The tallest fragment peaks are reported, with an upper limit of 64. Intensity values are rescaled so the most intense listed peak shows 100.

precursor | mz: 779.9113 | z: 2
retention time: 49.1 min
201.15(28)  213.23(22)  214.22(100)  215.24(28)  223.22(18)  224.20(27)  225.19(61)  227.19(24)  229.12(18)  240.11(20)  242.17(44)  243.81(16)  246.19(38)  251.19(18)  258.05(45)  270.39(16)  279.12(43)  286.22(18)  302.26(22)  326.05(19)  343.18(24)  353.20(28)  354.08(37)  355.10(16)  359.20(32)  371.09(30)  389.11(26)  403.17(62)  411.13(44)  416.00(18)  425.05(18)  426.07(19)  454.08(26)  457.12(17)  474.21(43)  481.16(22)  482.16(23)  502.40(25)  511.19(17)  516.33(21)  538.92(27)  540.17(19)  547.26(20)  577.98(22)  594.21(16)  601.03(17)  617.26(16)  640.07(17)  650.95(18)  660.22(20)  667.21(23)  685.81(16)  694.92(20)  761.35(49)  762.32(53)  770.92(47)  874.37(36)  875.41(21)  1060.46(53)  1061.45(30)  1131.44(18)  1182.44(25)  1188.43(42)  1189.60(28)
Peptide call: QLEGAGEITWDIVK
Est. probability: 0.99
Monoisotopic mass: 1557.8039 Da; Mass error: +2.7 ppm; Explained intensity: 49%; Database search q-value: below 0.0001; Observed mass: 1557.808 Da
Fragment annotation:
  246.19 y2
  359.20 y3
  474.21 y4
  660.22 y5
  761.35 y6
  874.37 y7
  502.40 y8^2+
  1060.46 y9
  1131.44 y10
  1188.43 y11
  242.17 b2
  371.09 b3
  229.12 y2-17
  353.20 b3-18
  354.08 b3-17
  411.13 b4-17
  481.16 b5-18
  482.16 b5-17
  667.21 b7-18
  1182.44 b11-18
  214.22 a2
  343.18 a3
  770.92 precursor-18^2+
  875.41 y7 isotope
  1061.45 y9 isotope
  1189.60 y11 isotope

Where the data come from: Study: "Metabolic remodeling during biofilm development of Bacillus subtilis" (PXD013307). Origin (species): Bacillus subtilis subsp. subtilis NCIB 3610 = ATCC 6051 = DSM 10. Experimental condition: strain: NCIB 3610; material: pellicle biofilm cells; time: 32 h. Peptides were produced with trypsin as the protease. Fragment ions were generated by HCD. Expect fragment mass errors of up to 0.5 m/z.